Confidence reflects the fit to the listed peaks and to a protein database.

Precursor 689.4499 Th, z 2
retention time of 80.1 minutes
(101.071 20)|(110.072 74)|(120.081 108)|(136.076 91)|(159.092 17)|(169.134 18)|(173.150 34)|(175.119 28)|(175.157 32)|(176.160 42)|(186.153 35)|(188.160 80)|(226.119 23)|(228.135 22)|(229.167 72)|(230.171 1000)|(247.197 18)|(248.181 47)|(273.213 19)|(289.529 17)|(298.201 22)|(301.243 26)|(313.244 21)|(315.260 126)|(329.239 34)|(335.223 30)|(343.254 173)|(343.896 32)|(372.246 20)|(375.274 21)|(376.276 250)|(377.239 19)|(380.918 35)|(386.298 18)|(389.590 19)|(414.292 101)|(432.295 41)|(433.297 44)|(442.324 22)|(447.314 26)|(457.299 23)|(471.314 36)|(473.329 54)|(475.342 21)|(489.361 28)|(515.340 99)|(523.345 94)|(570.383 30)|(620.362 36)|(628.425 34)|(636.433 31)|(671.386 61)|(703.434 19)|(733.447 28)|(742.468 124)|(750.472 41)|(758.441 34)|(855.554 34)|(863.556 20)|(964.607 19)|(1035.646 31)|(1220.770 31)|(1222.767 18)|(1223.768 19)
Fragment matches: y1 (376.276), y2 (523.345), y3 (636.433), y4 (750.472), y5 (863.556), y6 (964.607), y7 (1035.646), b1 (343.254), b2 (414.292), b3 (515.340), b4 (628.425), b5 (742.468), b6 (855.554), y4-NH3 (733.447), a1 (315.260), a2 (386.298), imm(F) (120.081), intact tag (230.171)
Proposed sequence: [TMT6plex]-IATLNIFK[TMT6plex]
Estimated probability: 0.99
PTMs: a TMT 6/10/11-plex tag on the N-terminus and a TMT 6/10/11-plex tag on K8
Chemical formula: C60[13C]8H114N12[15N]2O15
Share of listed intensity explained: 61%
Cleavages seen: 7 of 7
From protein: Titin (Ttn, A2ASS6)
Species: Mus musculus
Cleavage: one end was not made by the enzyme
Residues the ladder does not order: none

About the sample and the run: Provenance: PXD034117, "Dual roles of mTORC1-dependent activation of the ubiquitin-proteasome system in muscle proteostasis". Biological source: Mus musculus. Recorded for this sample: material: skeletal muscle. The proteins underwent trypsin digestion. Acquired on Q Exactive HF.